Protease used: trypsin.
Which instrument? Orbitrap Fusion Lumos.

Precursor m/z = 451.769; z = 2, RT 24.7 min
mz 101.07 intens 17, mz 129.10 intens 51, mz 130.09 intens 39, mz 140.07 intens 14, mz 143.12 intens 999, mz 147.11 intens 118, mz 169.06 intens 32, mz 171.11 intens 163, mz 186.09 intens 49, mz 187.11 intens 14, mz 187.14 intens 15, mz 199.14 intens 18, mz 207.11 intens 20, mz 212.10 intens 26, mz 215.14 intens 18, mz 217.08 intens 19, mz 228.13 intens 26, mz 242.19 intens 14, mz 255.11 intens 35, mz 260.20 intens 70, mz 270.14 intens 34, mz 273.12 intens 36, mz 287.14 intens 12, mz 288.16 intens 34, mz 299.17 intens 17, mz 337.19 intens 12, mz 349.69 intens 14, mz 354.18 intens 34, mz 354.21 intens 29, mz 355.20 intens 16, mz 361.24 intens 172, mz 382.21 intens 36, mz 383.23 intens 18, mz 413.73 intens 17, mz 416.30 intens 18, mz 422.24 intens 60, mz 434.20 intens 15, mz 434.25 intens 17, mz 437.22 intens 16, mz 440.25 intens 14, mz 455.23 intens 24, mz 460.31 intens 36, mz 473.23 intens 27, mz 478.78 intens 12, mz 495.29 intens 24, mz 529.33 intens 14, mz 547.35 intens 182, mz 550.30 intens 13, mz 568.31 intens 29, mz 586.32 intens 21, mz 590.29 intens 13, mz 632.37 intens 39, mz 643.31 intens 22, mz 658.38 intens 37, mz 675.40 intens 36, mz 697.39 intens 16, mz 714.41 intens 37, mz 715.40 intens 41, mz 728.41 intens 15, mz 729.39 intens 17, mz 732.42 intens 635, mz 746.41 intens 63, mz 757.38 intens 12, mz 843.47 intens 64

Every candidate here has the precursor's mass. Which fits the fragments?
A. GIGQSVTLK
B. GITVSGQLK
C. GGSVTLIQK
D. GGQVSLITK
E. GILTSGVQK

A, sequence GIGQSVTLK.

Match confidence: 0.99
Ions assigned: y1 = 147.11, y2 = 260.20, y3 = 361.24, y4 = 460.31, y5 = 547.35, y6 = 675.40, y7 = 732.42, b2 = 171.11, b3 = 228.13, y1-H2O = 129.10, y1-NH3 = 130.09, y2-H2O = 242.19, y5-H2O = 529.33, y6-NH3 = 658.38, y7-H2O = 714.41, y7-NH3 = 715.40, a2 = 143.12, internal GQ = 186.09, internal SV = 187.11, internal TL-CO = 187.14, internal TL = 215.14, internal GQS-H2O = 255.11, internal SVT-H2O = 270.14, internal GQS = 273.12, internal SVT = 288.16, internal IGQ = 299.17, imm Q = 101.07
Likely also present: QTGILPNSELRK, 3+, precursor 452.59. Ions: b3 = 287.14, y3 = 416.30, y5 = 632.37, y6 = 746.41, y7 = 843.47